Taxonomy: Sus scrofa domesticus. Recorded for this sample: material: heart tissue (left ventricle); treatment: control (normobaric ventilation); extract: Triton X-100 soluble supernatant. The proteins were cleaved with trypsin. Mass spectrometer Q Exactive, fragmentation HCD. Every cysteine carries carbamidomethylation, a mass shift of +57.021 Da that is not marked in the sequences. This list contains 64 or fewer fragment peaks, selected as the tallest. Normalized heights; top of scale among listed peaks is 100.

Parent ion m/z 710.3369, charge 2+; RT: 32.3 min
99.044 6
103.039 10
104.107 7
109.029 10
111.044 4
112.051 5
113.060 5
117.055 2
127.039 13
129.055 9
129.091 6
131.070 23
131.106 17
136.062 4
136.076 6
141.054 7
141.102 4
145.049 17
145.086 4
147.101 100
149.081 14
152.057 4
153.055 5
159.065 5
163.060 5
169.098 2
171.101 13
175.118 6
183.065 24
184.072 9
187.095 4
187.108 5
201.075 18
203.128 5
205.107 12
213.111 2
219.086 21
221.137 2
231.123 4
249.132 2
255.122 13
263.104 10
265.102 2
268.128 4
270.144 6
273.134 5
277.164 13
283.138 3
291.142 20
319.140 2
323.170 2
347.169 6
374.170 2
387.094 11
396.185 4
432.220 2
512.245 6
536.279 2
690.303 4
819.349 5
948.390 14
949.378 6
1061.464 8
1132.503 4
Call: VSTALEEEEQER
P(correct): 0.90
Modified residues: none; Molecular formula: C57H94N16O26; Theoretical neutral mass: 1418.6525 Da; Error: +4.7 ppm; Backbone bonds with an ion: 8 of 11; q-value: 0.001; Order not shown by the fragments: V1-S2, Q10-E11
Ions assigned:
  175.118 y1 +R
  432.220 y3 +QE
  690.303 y5 +EE
  819.349 y6 +E
  948.390 y7 +E
  1061.464 y8 +L
  1132.503 y9 +A
  187.108 b2 +VS
  169.098 b2-H2O
  270.144 b3-H2O